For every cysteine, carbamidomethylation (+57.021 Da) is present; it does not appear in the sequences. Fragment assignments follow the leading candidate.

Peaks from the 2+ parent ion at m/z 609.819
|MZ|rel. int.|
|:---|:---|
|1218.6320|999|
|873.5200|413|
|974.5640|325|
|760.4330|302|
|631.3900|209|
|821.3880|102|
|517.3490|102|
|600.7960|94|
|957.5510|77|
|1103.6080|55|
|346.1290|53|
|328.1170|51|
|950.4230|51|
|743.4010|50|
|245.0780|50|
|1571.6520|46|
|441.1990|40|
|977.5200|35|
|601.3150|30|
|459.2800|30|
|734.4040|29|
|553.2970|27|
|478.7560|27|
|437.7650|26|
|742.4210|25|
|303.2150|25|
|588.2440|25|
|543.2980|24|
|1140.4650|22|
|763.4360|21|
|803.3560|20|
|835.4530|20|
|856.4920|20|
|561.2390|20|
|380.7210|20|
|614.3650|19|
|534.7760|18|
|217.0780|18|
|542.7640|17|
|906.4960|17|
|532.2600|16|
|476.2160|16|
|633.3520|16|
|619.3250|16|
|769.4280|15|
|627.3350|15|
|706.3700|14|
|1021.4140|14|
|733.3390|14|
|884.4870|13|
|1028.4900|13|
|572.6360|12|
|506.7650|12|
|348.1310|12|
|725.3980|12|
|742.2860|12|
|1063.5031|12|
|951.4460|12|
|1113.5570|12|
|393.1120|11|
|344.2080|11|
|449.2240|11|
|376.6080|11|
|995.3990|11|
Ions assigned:
- 303.22: y2 +KR
- 517.35: y4 +TI
- 631.39: y5 +N
- 760.43: y6 +E
- 380.72: y6^2+
- 873.52: y7 +L
- 974.56: y8 +T
- 1103.61: y9 +E
- 245.08: b2 +DE
- 346.13: b3 +T
- 614.37: y5-17
- 742.42: y6-18
- 743.40: y6-17
- 856.49: y7-17
- 957.55: y8-17
- 543.30: y9-18^2+
- 328.12: b3-18
- 441.20: b4-18
- 601.32: p-17^2+
- 1218.63: p
Candidates: {"DETLENTIKR": 0.99}
Formula: C50H87N15O20 | Explained intensity: 75% | Backbone bonds with an ion: 7 of 9 | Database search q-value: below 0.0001 | Protein match: TonB-dependent receptor, plug (Fjoh_1438, A5FJZ8) | Residues whose order the peaks leave open: T7-I8, K9-R10

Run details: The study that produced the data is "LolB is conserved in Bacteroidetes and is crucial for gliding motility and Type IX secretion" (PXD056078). Taxon: Flavobacterium johnsoniae. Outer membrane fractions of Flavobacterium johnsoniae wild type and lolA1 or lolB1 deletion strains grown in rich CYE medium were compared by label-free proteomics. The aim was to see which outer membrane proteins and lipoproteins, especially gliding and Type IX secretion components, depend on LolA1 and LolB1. The digesting enzyme was trypsin. Acquisition was done on timsTOF Pro.